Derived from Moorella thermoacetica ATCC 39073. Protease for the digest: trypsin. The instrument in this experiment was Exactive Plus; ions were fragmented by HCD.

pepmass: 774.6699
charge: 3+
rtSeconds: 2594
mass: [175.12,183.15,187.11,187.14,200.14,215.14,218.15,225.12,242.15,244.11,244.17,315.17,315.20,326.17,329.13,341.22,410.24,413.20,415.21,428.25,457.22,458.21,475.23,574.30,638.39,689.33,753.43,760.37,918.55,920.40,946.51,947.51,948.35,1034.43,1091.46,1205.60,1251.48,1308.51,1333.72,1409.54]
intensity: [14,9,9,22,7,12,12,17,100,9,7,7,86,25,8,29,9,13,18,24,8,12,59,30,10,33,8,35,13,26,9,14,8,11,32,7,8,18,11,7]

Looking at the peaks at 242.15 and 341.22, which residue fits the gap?
Observed 99.07, residue mass 99.07, matched to valine (V).

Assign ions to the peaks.
242.15 -> b2+ | 315.20 -> y3+ | 475.23 -> y4+ | 760.37 -> y7+ | 689.33 -> y6+ | 1091.46 -> y10+ | 574.30 -> y5+ | 341.22 -> b3+ | 920.40 -> y8+ | 326.17 -> PLD internal | 428.25 -> b4+ | 1308.51 -> y12+ | 225.12 -> b2-NH3+ | 413.20 -> SPLD internal | 218.15 -> y2+ | 458.21 -> y4-NH3+ | 1034.43 -> y9+ | 638.39 -> b6+ | 410.24 -> b4-H2O+ | 187.11 -> VS internal | 329.13 -> C[+57.0215]PA internal | 457.22 -> y4-H2O+ | 200.14 -> y2-H2O+ | 315.17 -> QVS internal

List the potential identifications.
IQVSPLDC[+57.0215]TGC[+57.0215]GNC[+57.0215]ADVC[+57.0215]PAK
Conf.: 0.99
Other possibilities: none in contention

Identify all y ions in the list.
y2, y3, y4, y5, y6, y7, y8, y9, y10 and y12.